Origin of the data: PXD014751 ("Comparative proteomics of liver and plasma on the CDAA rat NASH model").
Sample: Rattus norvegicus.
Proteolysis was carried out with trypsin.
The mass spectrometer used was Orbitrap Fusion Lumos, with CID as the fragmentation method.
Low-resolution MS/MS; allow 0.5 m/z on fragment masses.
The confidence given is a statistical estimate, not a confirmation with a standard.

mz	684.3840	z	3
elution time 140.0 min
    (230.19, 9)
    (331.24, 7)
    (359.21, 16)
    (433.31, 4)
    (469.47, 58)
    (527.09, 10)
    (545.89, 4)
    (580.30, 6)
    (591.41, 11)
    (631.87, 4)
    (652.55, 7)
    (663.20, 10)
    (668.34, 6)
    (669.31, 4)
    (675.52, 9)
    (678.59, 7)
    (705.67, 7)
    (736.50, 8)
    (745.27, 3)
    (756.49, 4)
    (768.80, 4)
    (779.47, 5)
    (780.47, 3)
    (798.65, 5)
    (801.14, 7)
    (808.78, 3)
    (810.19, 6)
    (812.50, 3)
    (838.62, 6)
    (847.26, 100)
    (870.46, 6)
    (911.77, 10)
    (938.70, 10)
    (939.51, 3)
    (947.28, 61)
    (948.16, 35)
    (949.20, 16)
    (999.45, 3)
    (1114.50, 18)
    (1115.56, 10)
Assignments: 847.26 (y10++); 469.47 (y4++); 1114.50 (b7); 359.21 (b1); 591.41 (y6++); 527.09 (y5++); 1115.56 (b7 isotope); 736.50 (b8++); 678.59 (prec-H2O+++); 331.24 (a1); 705.67 (y8++); 580.30 (y3); 810.19 (b9++); 870.46 (b5); 798.65 (y9++); 433.31 (y2); 999.45 (b6)
Top candidate: [TMT6plex]-EPWVEEDK[TMT6plex]FGK[TMT6plex]
How sure: 99%
Chemical formula: C87[13C]12H150N17[15N]3O26; Mass error: -2.0 ppm; Explained intensity: 55%; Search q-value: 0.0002; Protein match: 4-hydroxyphenylpyruvate dioxygenase (Hpd, P32755); Position in protein: 120-130; Stretches of unproven order: V4-E5, G10-K11